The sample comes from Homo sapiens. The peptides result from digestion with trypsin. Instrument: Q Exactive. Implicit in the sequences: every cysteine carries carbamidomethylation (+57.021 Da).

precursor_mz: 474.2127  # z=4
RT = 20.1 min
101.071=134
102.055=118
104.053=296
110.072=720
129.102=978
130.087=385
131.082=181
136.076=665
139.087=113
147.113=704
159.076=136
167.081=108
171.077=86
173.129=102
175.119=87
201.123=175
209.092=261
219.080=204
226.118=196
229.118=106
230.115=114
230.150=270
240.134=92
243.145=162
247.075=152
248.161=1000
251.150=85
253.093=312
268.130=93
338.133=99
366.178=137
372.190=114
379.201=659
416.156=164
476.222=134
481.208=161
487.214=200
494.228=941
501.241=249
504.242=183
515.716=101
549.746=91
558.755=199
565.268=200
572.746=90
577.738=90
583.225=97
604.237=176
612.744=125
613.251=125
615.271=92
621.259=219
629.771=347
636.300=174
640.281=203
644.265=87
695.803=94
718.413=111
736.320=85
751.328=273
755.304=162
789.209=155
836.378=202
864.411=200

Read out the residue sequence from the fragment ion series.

The uncharged mass of the precursor at m/z 474.2127 (4+) is 1892.822 Da.

y series, reading in from the C-terminus, initial value water plus a proton (19.018):
y1 147.113: +128.095 = K
y2 248.161: +101.048 = T
y3 379.201: +131.040 = M
y4 494.228: +115.027 = D
y5 565.268: +71.040 = A
y6 636.300: +71.032 = A
y7 751.328: +115.028 = D
y8 864.411: +113.083 = L/I
Delta mass, final y ion to intact peptide (MH+): 1029.42 = a stretch of undetermined residues

b ladder as read from the N-terminus, with a proton (1.007) as the base:
b2 243.145: +242.138 = a gap, perhaps E + L/I, or K + N
b3 372.190: +129.045 = E
b4 487.214: +115.024 = D
b5 615.271: +128.057 = Q

Given the precursor mass, the b ion at 615.271 and the y ion at 864.411 break bonds that are 415.15 apart: a stretch of undetermined residues

These steps get as far as <242.138>EDQ<415.15>LDAADMTK, leaving the gaps open. L stands for leucine or isoleucine, which have the same mass.

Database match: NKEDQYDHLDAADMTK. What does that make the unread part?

The gap of 242.138 is NK, calculated 242.138.
The gap of 415.15 is YDH, calculated 415.149.
The whole peptide comes to 1892.821 Da, against 1892.822 measured.

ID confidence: 0.99
Marked peaks: 101.071 [immonium Q], 102.055 [immonium E], 104.053 [immonium M], 110.072 [immonium H], 129.102 [y1-18], 130.087 [y1-17], 136.076 [immonium Y], 147.113 [y1], 201.123 [internal-LD-28], 219.080 [internal-DM-28], 226.118 [b2-17], 229.118 [internal-LD], 230.150 [y2-18], 243.145 [b2], 247.075 [internal-DM], 248.161 [y2], 251.150 [internal-HL], 253.093 [internal-DH], 366.178 [internal-DHL], 372.190 [b3], 379.201 [y3], 416.156 [internal-YDH], 476.222 [y4-18], 481.208 [internal-DHLD], 487.214 [b4], 494.228 [y4], 501.241 [y9^2], 515.716 [b8^2], 549.746 [y10-18^2], 558.755 [y10^2], 565.268 [y5], 615.271 [b5], 621.259 [b10-17^2], 629.771 [b10^2], 636.300 [y6], 640.281 [y11^2], 695.803 [y12-17^2], 751.328 [y7], 864.411 [y8]